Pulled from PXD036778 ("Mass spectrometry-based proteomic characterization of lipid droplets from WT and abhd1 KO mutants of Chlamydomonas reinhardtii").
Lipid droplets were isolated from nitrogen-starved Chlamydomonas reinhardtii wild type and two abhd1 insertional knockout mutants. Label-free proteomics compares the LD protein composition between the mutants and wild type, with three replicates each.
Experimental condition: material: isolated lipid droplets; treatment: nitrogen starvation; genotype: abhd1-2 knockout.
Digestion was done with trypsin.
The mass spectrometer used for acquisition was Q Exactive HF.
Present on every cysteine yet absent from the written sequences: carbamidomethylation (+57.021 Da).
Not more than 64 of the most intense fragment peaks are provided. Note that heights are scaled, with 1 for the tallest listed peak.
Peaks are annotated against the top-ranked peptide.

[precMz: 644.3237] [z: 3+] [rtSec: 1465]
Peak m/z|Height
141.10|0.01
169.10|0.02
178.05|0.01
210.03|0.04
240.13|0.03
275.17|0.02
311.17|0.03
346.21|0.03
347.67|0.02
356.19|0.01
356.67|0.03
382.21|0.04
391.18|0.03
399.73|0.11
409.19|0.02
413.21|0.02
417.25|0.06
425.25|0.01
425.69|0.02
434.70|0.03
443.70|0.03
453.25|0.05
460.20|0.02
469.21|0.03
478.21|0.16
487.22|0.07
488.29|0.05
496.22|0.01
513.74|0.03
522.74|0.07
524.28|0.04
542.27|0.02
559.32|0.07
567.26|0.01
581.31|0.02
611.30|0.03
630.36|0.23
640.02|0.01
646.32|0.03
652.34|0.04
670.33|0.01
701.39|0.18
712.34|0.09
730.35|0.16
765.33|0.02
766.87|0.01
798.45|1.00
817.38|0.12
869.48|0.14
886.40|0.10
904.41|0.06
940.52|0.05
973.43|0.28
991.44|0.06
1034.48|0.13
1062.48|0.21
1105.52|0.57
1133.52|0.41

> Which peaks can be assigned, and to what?
y3: 275.17
y4: 346.21
y5: 417.25
y6: 488.29
y7: 559.32
y8: 630.36
y9: 701.39
y10: 798.45
y10^2: 399.73
y11: 869.48
y12: 940.52
b6: 542.27
b8: 730.35
b9: 817.38
b9^2: 409.19
b10: 904.41
b11: 991.44
b11^2: 496.22
b12: 1062.48
b13: 1133.52
b13^2: 567.26
b7-H2O: 611.30
b8-H2O: 712.34
b8-H2O^2: 356.67
b10-H2O: 886.40
b10-H2O^2: 443.70
b11-H2O: 973.43
b11-H2O^2: 487.22
b12-H2O^2: 522.74
a12: 1034.48
a13: 1105.52
AP-CO internal: 141.10
AP internal: 169.10
AAP internal: 240.13
AAPA internal: 311.17
PAAAAA internal: 453.25

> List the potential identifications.
1) RPGGSSSTSSSAAPAAAAAAGAK (confidence 0.99)

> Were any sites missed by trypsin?
The peptide contains none.

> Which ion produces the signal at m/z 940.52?
m/z 940.52 is labelled y12, which refers to the last 12 residues (AAPAAAAAAGAK), charge 1+.